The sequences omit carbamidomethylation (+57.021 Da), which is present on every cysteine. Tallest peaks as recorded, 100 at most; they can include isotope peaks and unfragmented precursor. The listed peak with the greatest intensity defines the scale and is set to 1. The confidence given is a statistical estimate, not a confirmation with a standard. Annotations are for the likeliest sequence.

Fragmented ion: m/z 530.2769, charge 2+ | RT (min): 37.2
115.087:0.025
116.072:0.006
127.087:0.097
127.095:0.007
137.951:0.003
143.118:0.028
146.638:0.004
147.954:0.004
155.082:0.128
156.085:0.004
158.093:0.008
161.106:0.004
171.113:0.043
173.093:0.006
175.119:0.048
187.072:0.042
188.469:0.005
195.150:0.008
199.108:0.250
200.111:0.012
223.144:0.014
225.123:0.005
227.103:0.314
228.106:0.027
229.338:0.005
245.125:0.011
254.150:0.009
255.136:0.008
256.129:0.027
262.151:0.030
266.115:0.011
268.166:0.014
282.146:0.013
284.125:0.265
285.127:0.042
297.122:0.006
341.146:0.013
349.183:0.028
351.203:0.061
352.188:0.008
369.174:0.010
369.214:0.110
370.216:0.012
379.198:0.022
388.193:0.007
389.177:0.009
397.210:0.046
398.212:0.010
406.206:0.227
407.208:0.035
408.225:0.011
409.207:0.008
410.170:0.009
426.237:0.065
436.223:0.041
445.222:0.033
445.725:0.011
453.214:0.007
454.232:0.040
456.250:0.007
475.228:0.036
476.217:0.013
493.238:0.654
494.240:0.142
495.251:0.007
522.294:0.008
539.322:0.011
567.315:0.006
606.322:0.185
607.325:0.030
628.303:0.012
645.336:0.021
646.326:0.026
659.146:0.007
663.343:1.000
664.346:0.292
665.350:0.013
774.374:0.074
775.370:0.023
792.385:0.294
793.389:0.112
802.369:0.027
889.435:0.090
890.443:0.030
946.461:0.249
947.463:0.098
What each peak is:
175.119	y1 +R
262.151	y2 +S
349.183	y3 +S
406.206	y4 +G
493.238	y5 +S
606.322	y6 +L
663.343	y7 +G
792.385	y8 +E
889.435	y9 +P
445.222	y9(2+)
946.461	y10 +G
171.113	b2 +IG
268.166	b3 +P
397.210	b4 +E
454.232	b5 +G
567.315	b6 +L
158.093	y1-NH3
245.125	y2-NH3
388.193	y4-H2O
389.177	y4-NH3
475.228	y5-H2O
645.336	y7-H2O
774.374	y8-H2O
379.198	b4-H2O
436.223	b5-H2O
143.118	a2
369.214	a4
426.237	a5
539.322	a6
127.087	int GP-CO
155.082	int GP
187.072	int EG
199.108	int PE-CO
227.103	int PE
266.115	int GPE-H2O
284.125	int GPE
341.146	int GPEG
156.085	int GP isotope
200.111	int PE-CO isotope
228.106	int PE isotope
285.127	int GPE isotope
370.216	a4 isotope
398.212	b4 isotope
407.208	y4 isotope
445.725	y9(2+) isotope
494.240	y5 isotope
607.325	y6 isotope
664.346	y7 isotope
665.350	y7 2nd isotope
793.389	y8 isotope
890.443	y9 isotope
947.463	y10 isotope
Sequence: IGPEGLSGSSR (prob. 99%)
PTMs: none; Elemental formula: C43H74N14O17; Error: +3.4 ppm; Backbone bonds with an ion: 10 of 10; Precursor neutral mass: 1058.539 Da; Order not fixed by the main ion series: none

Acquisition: Sample source (organism): Homo sapiens. Tandem mass spectra were obtained by HCD.